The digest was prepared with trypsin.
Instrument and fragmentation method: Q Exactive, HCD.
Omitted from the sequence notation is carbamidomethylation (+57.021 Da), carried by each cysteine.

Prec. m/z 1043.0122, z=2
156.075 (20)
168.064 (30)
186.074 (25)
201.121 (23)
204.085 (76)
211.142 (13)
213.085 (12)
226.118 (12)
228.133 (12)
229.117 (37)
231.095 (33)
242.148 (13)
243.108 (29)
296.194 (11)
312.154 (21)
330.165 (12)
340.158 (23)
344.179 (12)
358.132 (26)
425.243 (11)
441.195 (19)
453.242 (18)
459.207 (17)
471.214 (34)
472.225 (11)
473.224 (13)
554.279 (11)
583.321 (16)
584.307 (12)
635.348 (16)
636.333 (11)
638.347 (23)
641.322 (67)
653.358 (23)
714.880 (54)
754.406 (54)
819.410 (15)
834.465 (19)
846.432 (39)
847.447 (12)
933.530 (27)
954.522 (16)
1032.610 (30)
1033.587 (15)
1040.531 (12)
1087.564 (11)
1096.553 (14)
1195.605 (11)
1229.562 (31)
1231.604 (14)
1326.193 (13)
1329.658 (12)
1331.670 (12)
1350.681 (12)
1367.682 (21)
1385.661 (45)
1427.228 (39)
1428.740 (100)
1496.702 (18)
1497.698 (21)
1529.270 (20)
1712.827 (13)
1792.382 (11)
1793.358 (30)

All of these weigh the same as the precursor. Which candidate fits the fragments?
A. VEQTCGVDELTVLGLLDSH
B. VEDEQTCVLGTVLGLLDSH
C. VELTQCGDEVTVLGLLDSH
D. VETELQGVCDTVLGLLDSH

Candidate D.

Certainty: confident
Peak annotations:
| m/z | ion |
|---|---|
| 156.08 | y1+ |
| 243.11 | y2+ |
| 358.13 | y3+ |
| 471.21 | y4+ |
| 584.31 | y5+ |
| 641.32 | y6+ |
| 754.41 | y7+ |
| 954.52 | y9+ |
| 1229.56 | y11+ |
| 1385.66 | y13+ |
| 229.12 | b2+ |
| 330.17 | b3+ |
| 459.21 | b4+ |
| 1496.70 | y14-NH3+ |
| 312.15 | b3-H2O+ |
| 441.20 | b4-H2O+ |
| 554.28 | b5-H2O+ |
| 201.12 | a2+ |
| 344.18 | int TEL |
| 473.22 | int ETEL |
| 1497.70 | y14-NH3+ isotope |